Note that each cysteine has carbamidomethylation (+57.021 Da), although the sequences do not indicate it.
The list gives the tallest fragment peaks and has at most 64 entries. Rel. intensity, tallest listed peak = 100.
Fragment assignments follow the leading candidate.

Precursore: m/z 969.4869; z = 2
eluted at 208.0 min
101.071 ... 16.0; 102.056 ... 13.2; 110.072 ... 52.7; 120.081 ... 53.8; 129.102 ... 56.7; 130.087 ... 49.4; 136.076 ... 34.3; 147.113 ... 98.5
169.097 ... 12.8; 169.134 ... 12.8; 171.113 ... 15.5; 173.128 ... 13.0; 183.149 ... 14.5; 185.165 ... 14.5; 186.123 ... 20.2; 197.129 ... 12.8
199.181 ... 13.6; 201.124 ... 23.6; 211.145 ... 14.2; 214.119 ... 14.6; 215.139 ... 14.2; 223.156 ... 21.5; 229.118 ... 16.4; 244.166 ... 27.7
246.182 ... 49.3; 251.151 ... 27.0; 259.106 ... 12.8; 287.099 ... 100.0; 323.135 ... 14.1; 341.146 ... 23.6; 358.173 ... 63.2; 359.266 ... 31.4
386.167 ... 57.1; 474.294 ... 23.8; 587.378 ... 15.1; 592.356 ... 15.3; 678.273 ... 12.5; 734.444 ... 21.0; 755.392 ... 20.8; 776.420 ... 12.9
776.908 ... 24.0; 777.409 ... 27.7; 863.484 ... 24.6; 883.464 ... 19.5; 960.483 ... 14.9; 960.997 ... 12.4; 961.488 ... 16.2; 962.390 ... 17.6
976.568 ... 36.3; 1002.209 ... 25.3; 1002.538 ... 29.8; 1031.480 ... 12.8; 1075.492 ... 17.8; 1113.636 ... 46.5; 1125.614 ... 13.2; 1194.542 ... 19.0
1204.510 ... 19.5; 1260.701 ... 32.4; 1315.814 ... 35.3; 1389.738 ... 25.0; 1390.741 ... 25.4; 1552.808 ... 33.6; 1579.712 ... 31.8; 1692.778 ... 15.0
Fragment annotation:
E immonium	102.056
H immonium	110.072
F immonium	120.081
y1-H2O	129.102
y1-NH3	130.087
Y immonium	136.076
y1	147.113
internal NV-CO	186.123
internal LD-CO	201.124
internal NV	214.119
internal HL-CO	223.156
internal LD	229.118
y2	246.182
internal HL	251.151
a3	259.106
b3	287.099
a4	358.173
y3	359.266
b4	386.167
y4	474.294
y5	587.378
b6	678.273
y6	734.444
y12²⁺	776.908
y12²⁺+i	777.409
y7	863.484
y14²⁺	883.464
precursor-H2O²⁺	960.483
b8	962.390
y8	976.568
b9	1075.492
y9	1113.636
y10	1260.701
y11	1389.738
y11+i	1390.741
y12	1552.808
b13	1579.712
b14	1692.778
Assignment: GDNVYEFHLEFLDLVK
P(correct): 99%
PTMs: none; Elemental formula: C91H132N20O27; Cleavages seen: 14 of 15; Protein: Very-long-chain (3R)-3-hydroxyacyl-CoA dehydratase 3 (HACD3, Q9P035); Location: 51-66; Species: Homo sapiens; Order not shown by the fragments: G1-D2

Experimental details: The origin of the sample is Homo sapiens. Proteins were digested with trypsin. Fragmentation | HCD.